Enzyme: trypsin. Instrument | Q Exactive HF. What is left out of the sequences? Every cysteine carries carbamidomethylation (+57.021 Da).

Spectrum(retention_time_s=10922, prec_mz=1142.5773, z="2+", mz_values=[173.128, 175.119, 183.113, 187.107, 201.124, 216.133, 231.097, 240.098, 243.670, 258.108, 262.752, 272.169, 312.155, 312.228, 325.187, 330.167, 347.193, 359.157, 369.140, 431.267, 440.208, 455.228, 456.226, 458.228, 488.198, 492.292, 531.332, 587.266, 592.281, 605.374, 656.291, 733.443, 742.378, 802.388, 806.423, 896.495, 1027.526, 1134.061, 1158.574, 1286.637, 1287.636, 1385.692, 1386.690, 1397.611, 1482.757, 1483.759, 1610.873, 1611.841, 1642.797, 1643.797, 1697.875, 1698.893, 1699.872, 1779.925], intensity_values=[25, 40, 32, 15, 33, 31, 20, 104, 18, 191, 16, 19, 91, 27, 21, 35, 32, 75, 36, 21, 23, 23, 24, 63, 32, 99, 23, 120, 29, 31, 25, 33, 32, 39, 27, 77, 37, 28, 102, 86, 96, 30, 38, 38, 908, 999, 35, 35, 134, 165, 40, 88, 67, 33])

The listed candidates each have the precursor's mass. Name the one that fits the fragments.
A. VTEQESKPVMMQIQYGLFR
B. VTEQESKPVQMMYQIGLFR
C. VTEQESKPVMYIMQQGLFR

Choice B, VTEQESKPVQMMYQIGLFR. How many b and y ions does each candidate match? 13 for A, 17 for B and 12 for C.

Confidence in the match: very high, 99%
What each peak is: 1483.76: y12 13C, 1482.76: y12, 258.11: int. EQ, 587.27: b5, 240.10: int. EQ-H2O, 1158.57: y9, 492.29: y4, 1287.64: y10 13C, 312.16: b3-H2O, 1286.64: y10, 896.50: y7, 359.16: int. TEQ, 458.23: b4, 175.12: y1, 1697.88: y14, 802.39: b7, 1386.69: y11 13C, 1027.53: y8, 330.17: b3, 1610.87: y13, 201.12: b2, 733.44: y6, 183.11: b2-H2O, 488.20: int. TEQE, 605.37: y5, 216.13: int. SK, 1385.69: y11, 1134.06: p-NH3^2, 656.29: b6-H2O, 173.13: a2, 456.23: int. PVQM, 440.21: b4-H2O, 325.19: int. PVQ, 431.27: int. IGLF, 231.10: int. TE